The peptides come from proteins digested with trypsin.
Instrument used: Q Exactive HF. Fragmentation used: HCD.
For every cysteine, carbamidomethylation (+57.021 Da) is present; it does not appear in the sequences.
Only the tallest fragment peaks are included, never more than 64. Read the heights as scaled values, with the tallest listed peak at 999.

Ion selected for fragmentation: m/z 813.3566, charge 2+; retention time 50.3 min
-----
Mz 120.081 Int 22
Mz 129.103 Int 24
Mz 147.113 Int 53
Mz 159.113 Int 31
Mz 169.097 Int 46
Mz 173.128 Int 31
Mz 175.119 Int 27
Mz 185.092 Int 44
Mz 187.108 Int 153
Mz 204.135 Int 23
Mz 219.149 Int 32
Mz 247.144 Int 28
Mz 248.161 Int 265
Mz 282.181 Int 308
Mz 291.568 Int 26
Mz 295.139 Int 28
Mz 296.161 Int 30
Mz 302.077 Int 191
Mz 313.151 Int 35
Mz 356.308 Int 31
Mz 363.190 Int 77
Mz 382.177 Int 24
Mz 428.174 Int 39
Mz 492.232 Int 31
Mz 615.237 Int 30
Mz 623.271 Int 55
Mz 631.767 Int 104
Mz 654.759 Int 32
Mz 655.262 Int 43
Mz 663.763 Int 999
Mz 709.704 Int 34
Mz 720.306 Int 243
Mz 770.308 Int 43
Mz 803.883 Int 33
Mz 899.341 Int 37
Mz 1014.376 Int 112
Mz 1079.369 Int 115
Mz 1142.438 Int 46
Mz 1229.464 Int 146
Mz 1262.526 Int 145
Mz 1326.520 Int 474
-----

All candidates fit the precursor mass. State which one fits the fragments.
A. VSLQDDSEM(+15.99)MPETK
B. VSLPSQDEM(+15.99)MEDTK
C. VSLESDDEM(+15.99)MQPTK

B fits best. Matching the b and y ions to the spectrum gives 6 for A, 15 for B and 6 for C.

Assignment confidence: fairly confident
Matched peaks:
147.113 y1
248.161 y2
363.190 y3
492.232 y4
623.271 y5
770.308 y6
899.341 y7
1014.376 y8
1142.438 y9
1229.464 y10
615.237 y10 2+
1326.520 y11
663.763 y11 2+
720.306 y12 2+
187.108 b2
129.103 y1-H2O
1262.526 y11-CH4SO
631.767 y11-CH4SO 2+
654.759 y11-H2O 2+
169.097 b2-H2O
282.181 b3-H2O
159.113 a2
185.092 internal-PS
295.139 internal-PSQ-H2O
313.151 internal-PSQ
655.262 y11-H2O 2+ M+1